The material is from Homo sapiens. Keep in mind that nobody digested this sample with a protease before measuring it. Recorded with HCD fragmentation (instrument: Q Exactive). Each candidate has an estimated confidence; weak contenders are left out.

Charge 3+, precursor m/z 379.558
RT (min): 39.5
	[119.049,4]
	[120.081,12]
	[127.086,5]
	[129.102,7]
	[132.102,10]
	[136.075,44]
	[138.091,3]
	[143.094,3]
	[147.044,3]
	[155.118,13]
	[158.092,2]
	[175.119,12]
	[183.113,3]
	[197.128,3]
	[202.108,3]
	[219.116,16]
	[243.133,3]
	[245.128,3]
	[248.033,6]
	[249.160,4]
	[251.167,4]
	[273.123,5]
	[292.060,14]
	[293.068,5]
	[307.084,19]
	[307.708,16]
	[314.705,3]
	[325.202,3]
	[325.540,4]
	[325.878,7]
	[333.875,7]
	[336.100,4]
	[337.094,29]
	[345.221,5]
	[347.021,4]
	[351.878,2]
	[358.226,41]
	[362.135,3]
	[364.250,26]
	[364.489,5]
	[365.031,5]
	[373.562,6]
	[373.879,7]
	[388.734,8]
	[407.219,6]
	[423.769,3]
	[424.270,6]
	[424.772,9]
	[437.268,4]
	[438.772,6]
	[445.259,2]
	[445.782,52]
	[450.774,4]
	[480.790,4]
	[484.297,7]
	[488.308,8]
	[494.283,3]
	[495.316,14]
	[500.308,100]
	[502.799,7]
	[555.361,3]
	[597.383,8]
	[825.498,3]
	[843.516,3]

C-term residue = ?
Arginine, R.

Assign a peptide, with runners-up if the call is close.
M[Oxidation]VYLIRVAR - 99%

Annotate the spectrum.
136.075	imm. Y
158.092	y1-NH3
175.119	y1
183.113	b2-CH4SO
219.116	a2
251.167	y4++
307.708	y5++
345.221	y3
358.226	parent-CH4SO+++
364.250	y6++
373.879	parent-NH3+++
437.268	y7-NH3++
445.782	y7++
484.297	y4-NH3
495.316	y8++
597.383	y5-NH3

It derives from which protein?
Kunitz-type protease inhibitor 2 (SPINT2, O43291), residues 217 to 225.